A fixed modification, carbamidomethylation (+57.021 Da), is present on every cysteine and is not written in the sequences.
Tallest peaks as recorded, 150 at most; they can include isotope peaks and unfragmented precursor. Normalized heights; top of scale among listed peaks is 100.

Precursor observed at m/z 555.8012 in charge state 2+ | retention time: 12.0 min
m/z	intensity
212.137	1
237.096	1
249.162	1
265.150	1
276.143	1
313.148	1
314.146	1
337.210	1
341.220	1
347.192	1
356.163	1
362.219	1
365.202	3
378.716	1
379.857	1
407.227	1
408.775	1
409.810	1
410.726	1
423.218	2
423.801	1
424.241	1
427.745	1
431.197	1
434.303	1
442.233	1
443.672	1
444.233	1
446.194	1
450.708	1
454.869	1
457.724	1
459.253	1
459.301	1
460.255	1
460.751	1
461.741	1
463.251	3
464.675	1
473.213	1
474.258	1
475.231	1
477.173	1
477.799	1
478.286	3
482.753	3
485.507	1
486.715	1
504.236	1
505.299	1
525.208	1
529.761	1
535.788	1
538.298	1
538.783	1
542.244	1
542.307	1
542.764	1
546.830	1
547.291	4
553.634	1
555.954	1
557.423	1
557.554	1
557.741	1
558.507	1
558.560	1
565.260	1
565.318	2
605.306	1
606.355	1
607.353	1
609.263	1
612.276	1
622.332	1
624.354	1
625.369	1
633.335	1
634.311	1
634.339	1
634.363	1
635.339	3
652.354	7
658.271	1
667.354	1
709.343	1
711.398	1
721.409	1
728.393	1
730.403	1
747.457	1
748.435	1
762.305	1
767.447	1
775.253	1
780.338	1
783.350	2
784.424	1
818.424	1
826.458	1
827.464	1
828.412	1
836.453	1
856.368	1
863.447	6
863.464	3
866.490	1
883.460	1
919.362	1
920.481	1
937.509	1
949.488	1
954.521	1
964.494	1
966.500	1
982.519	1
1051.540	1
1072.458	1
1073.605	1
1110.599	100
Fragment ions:
| m/z | ion |
|---|---|
| 459.253 | y4 |
| 883.460 | y8 |
| 442.233 | y8²⁺ |
| 365.202 | b3 |
| 478.286 | b4 |
| 565.318 | b5 |
| 652.354 | b6 |
| 863.447 | b8 |
| 964.494 | b9 |
| 482.753 | b9²⁺ |
| 728.393 | y7-H2O |
| 347.192 | b3-H2O |
| 634.339 | b6-H2O |
| 423.218 | b8-H2O²⁺ |
| 337.210 | a3 |
| 624.354 | a6 |
| 547.291 | p-NH3²⁺ |
| 1110.599 | p |
Best hit: RAHLSSPNTK
Confidence: 99%
Next best: none found
Mods: none | Molecular formula: C46H79N17O15 | Error: -5.7 ppm | Matched intensity: 64% | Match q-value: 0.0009 | From protein: Aminopeptidase (CCNA_02933, A0A0H3CBT6) | Organism: Caulobacter vibrioides | Specificity: one end was not made by the enzyme

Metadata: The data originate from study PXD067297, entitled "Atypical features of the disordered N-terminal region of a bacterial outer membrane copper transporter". Species: Caulobacter vibrioides NA1000. Sample conditions: strain: NA1000; medium: PYE. Proteins were subjected to digestion with trypsin. Tandem mass spectra were obtained on timsTOF Pro.